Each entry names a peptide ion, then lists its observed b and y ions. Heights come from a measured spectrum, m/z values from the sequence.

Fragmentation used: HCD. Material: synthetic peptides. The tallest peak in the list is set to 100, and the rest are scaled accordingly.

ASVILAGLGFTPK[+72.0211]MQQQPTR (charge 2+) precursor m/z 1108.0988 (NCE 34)
159.08	2	b2
175.12	33	y1
258.14	29	b3
276.17	6	y2
371.23	31	b4
373.22	29	y3
484.31	7	b5
501.28	6	y4
612.37	9	b7
629.34	7	y5
757.40	12	y6
888.44	13	y7
1088.55	6	y8
1185.60	100	y9
1286.65	43	y10
1433.72	24	y11
1490.74	94	y12
1603.83	12	y13
1660.85	42	y14
1731.88	23	y15
1844.97	9	y16

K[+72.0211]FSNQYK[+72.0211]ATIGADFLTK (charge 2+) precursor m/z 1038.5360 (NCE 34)
147.11	28	y1
248.16	37	y2
348.19	55	b2
361.24	24	y3
435.22	52	b3
483.27	15	y9^2
508.31	38	y4
549.27	19	b4
623.34	27	y5
677.33	29	b5
694.38	8	y6
751.40	100	y7
840.39	16	b6
864.48	46	y8
965.53	66	y9
1036.57	86	y10
1111.54	6	b8
1236.68	63	y11
1399.75	43	y12
1527.81	10	y13
1641.85	7	y14
1728.88	17	y15

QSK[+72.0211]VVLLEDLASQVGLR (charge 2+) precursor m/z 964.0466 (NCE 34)
175.12	28	y1
216.10	9	b2
288.20	4	y2
345.22	13	y3
416.21	35	b3
444.29	10	y4
515.28	21	b4
572.35	4	y5
614.35	6	b5
659.38	21	y6
730.42	20	y7
843.50	33	y8
958.53	30	y9
1087.57	67	y10
1200.66	81	y11
1313.74	100	y12
1412.81	71	y13
1511.88	29	y14
1712.00	5	y15

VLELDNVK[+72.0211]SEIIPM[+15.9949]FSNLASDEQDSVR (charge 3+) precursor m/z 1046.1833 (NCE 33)
175.12	39	y1
213.16	15	b2
274.19	5	y2
342.20	14	b3
361.22	27	y3
476.25	6	y4
492.27	5	b8^2
604.30	13	y5
684.36	13	b6
733.35	37	y6
734.34	12	y13^2
783.42	29	b7
848.37	25	y7
856.38	49	y15^2
935.41	74	y8
983.54	8	b8
1006.44	100	y9
1119.53	27	y10
1199.62	13	b10
1227.10	7	y21^2
1233.57	30	y11
1312.70	11	b11
1320.60	26	y12
1467.67	35	y13
1711.76	18	y15

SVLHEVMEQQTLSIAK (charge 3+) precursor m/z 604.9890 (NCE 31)
147.11	26	y1
187.11	23	b2
218.15	51	y2
283.65	2	b5^2
300.19	1	b3
316.70	1	y6^2
331.23	17	y3
418.27	31	y4
437.25	8	b4
444.76	1	y8^2
463.23	2	b8^2
527.26	5	b9^2
531.35	30	y5
566.29	47	b5
632.40	58	y6
641.81	1	b11^2
665.36	100	b6
741.87	3	b13^2
757.39	5	y13^2
760.46	29	y7
796.40	77	b7
798.41	10	b14^2
813.93	2	y14^2
888.51	14	y8
925.44	31	b8
1017.56	4	y9
1053.50	14	b9
1247.67	1	y11

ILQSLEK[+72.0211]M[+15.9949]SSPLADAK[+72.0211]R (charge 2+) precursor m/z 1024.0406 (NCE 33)
175.12	34	y1
227.18	17	b2
355.23	11	b3
375.24	15	y2
442.27	15	b4
446.27	75	y3
561.30	40	y4
632.34	35	y5
842.47	100	y7
929.51	45	y8
1016.54	77	y9
1163.57	38	y10
1363.69	26	y11
1492.73	18	y12
1605.82	7	y13
1692.85	13	y14

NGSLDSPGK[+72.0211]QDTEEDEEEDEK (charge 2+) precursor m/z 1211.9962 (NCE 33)
147.11	53	y1
172.07	64	b2
259.10	79	b3
276.16	89	y2
391.18	45	y3
487.21	21	b5
520.22	50	y4
574.25	21	b6
649.27	64	y5
778.31	78	y6
893.34	84	y7
925.38	82	y15^2
968.89	16	y16^2
1022.38	47	y8
1056.50	17	b10
1151.42	46	y9
1252.47	84	y10
1367.50	100	y11
1495.56	36	y12
1695.67	19	y13
1752.69	24	y14
1849.75	56	y15

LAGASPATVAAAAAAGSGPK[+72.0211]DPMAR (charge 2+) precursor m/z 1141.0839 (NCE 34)
175.12	10	y1
185.13	3	b2
242.15	5	b3
246.16	1	y2
313.19	2	b4
400.22	3	b5
474.25	100	y4
589.28	2	y5
669.36	3	b8
886.45	4	y7
943.47	7	y8
1030.50	7	y9
1087.52	19	y10
1158.56	15	y11
1229.59	20	y12
1300.63	22	y13
1371.67	23	y14
1442.71	18	y15
1513.74	32	y16
1612.81	9	y17
1713.86	4	y18
1784.90	2	y19
1881.95	6	y20

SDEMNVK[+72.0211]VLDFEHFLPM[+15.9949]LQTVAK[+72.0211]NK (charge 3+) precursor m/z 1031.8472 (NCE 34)
131.08	4	y2^2
147.11	11	y1
203.07	63	b2
261.16	34	y2
332.11	100	b3
461.27	36	y3
463.15	17	b4
532.31	50	y4
577.19	16	b5
609.33	13	y10^2
631.38	12	y5
676.26	38	b6
732.43	33	y6
860.48	14	y7
876.38	6	b7
973.57	13	y8
975.45	7	b8
1088.53	29	b9
1209.64	20	y19^2
1217.66	75	y10
1330.74	16	y11
1614.87	11	y13

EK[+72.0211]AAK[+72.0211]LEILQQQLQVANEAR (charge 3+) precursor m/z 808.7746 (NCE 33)
175.12	52	y1
246.16	33	y2
330.17	23	b2
336.68	11	b5^2
375.20	14	y3
393.22	9	b6^2
401.20	21	b3
457.75	20	b7^2
472.24	12	b4
489.24	37	y4
514.29	22	b8^2
514.78	6	y9^2
560.28	82	y5
659.35	74	y6
672.36	37	b5
785.44	27	b6
787.41	100	y7
900.49	94	y8
914.48	57	b7
1027.57	36	b8
1028.55	80	y9
1156.61	64	y10
1284.67	40	y11
1397.75	12	y12
1510.83	4	y13

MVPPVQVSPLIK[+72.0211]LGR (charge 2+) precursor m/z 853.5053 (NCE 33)
175.12	3	y1
231.12	2	b2
232.14	1	y2
328.17	1	b3
345.22	1	y3
434.78	1	y7^2
478.30	1	y8^2
545.34	2	y4
591.86	1	y10^2
658.42	1	y5
689.92	4	y12^2
738.45	100	y13^2
751.42	1	b7
771.51	1	y6
868.56	9	y7
955.59	16	y8
1054.66	10	y9
1182.72	10	y10
1281.79	4	y11
1378.84	9	y12
1475.89	3	y13

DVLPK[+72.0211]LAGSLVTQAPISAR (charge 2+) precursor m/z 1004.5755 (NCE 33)
175.12	57	y1
215.10	63	b2
246.16	8	y2
328.19	13	b3
333.19	22	y3
543.32	90	y5
614.36	50	y6
625.36	15	b5
742.42	22	y7
843.47	88	y8
942.54	52	y9
1055.62	32	y10
1142.65	33	y11
1199.67	92	y12
1270.71	100	y13
1383.80	46	y14
1680.96	14	y16

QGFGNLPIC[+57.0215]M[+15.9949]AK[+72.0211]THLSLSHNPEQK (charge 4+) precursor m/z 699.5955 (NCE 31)
147.11	33	y1
186.09	40	b2
275.17	15	y2
308.16	5	y5^2
333.16	30	b3
347.18	1	y9^3
376.69	10	y6^2
404.21	6	y3
501.27	100	y4
504.22	25	b5
554.63	8	y14^3
603.64	20	y15^3
615.30	2	b16^3
615.31	38	y5
617.30	67	b6
645.33	6	y11^2
682.00	5	b18^3
695.86	19	y12^2
714.36	27	b7
727.03	12	y18^3
752.37	7	y6
753.86	4	b13^2
795.92	38	y13^2
827.44	20	b8
831.43	28	y14^2
839.40	16	y7
870.76	4	y22^3
878.93	5	b15^2
904.95	19	y15^2
952.48	8	y8
978.99	4	b17^2
987.47	10	b9
1039.52	22	y9
1091.03	1	b19^2
1152.60	4	y10
1205.54	8	b11
1232.11	2	y21^2
1289.66	1	y11
1390.71	11	y12
1405.66	1	b12

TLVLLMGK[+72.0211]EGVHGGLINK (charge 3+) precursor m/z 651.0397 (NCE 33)
147.11	25	y1
215.14	100	b2
244.17	7	y4^2
261.16	33	y2
314.21	51	b3
374.24	10	y3
427.29	16	b4
601.37	18	y6
612.34	11	y11^2
640.85	28	y12^2
706.37	40	y13^2
738.43	25	y7
762.91	31	y14^2
819.46	13	y15^2
868.99	14	y16^2
894.52	25	y9
1023.56	26	y10
1280.70	19	y12
1411.74	15	y13